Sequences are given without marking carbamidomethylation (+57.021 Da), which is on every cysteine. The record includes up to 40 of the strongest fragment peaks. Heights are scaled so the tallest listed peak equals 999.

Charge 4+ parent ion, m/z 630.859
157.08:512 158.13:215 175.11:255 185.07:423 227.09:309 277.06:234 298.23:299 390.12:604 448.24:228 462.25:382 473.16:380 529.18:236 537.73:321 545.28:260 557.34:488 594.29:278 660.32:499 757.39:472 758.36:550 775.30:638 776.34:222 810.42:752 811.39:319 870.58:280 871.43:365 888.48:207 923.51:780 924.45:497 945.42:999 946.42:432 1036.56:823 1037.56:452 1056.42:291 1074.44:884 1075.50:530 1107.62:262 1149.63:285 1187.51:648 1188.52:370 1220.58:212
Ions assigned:
y(1): 175.11
y(4): 545.28
y(5): 660.32
y(6): 775.30
y(7): 888.48
y(8): 945.42
y(8) 2+: 473.16
y(9): 1074.44
y(9) 2+: 537.73
y(10): 1187.51
y(10) 2+: 594.29
b(2): 185.07
b(3): 298.23
b(7): 810.42
b(10): 1107.62
b(11): 1220.58
y(9)-H2O: 1056.42
a(2) or y(1)-H2O: 157.08
y(6) isotope: 776.34
b(7) isotope: 811.39
y(8) isotope: 946.42
y(9) isotope: 1075.50
y(10) isotope: 1188.52
First choice: LAILQDRPSILILEGLDDQNKR
Confidence in the match: 99%
PTMs: none
Chemical formula: C110H190N32O35
Matched intensity: 58%
Cleavages seen: 13 of 21
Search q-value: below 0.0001
From protein: Uncharacterized protein (Tery_2644, Q111I5)
Taxon: Trichodesmium erythraeum
Measured neutral mass: 2519.407 Da

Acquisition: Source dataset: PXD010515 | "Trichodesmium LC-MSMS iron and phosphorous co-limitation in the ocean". Sample: Trichodesmium erythraeum IMS101. Digestion was done with trypsin. Measured on Orbitrap Fusion. Fragment m/z values are accurate only to about 0.5.